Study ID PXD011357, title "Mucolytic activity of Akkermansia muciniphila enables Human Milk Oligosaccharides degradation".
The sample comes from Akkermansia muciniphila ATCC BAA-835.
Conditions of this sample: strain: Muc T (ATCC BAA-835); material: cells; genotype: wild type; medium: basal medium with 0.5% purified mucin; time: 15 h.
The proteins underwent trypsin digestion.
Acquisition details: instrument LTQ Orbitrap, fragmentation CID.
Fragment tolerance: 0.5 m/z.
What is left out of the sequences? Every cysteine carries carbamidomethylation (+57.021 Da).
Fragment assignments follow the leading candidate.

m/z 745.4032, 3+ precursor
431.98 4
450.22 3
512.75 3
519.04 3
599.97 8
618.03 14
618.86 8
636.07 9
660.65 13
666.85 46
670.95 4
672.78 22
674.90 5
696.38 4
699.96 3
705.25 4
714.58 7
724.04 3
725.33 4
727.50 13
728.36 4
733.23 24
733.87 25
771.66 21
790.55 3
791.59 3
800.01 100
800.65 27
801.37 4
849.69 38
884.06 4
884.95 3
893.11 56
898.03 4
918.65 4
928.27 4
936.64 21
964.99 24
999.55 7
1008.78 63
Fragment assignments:
mz,ion
670.95,y13++
771.66,y15++ +NS
800.01,y16++ +G
849.69,y17++ +V
893.11,y18++ +S
936.64,y19++ +S
964.99,y20++ +G
1008.78,y21++ +S
672.78,y21+++
636.07,b7
660.65,b15++
519.04,b6-H2O
618.03,b7-H2O
Top candidate: FASGSSVGNSALGAIVLAEATRR, probability 0.90
Modified residues: none | Elemental formula: C95H160N30O32 | Error: +2.8 ppm | Matched intensity: 62% | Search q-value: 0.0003 | Protein: Fructose-bisphosphate aldolase (Amuc_0721, B2UQ23) | Measured neutral mass: 2233.188 Da | Residues the ladder does not order: F1-A2, N9-S10, A11-I15, V16-R23